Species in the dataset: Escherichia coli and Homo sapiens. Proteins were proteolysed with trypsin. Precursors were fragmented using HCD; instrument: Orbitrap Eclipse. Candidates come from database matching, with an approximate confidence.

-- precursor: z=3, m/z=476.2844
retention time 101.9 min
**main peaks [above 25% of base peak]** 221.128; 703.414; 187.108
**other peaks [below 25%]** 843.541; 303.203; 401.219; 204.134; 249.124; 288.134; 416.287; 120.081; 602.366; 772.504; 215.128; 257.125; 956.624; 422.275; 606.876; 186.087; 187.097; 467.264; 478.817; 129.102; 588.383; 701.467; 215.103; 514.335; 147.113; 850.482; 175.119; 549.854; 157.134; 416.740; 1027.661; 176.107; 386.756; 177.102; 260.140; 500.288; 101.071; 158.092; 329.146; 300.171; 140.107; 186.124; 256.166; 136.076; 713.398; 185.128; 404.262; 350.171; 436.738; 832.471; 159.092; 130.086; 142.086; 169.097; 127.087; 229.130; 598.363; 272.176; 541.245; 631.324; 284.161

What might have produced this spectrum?
1) DVNAAIAAIK[+56.0262]TKR	85%
2) DVNAAIAAIKTK[+56.0262]R	5%
The site of the modification is ambiguous.

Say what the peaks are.
175.119 is y1, 404.262 is y3, 588.383 is y4, 701.467 is y5, 772.504 is y6, 386.756 is y6++, 843.541 is y7, 422.275 is y7++, 956.624 is y8, 478.817 is y8++, 1027.661 is y9, 514.335 is y9++, 549.854 is y10++, 606.876 is y11++, 215.103 is b2, 329.146 is b3, 158.092 is y1-NH3, 598.363 is y11-NH3++, 187.108 is a2, 256.166 is int AAI, 257.125 is int NAA

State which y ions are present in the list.
y1, y3, y4, y5, y6, y7, y8, y9, y10 and y11.

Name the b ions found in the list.
b2 and b3.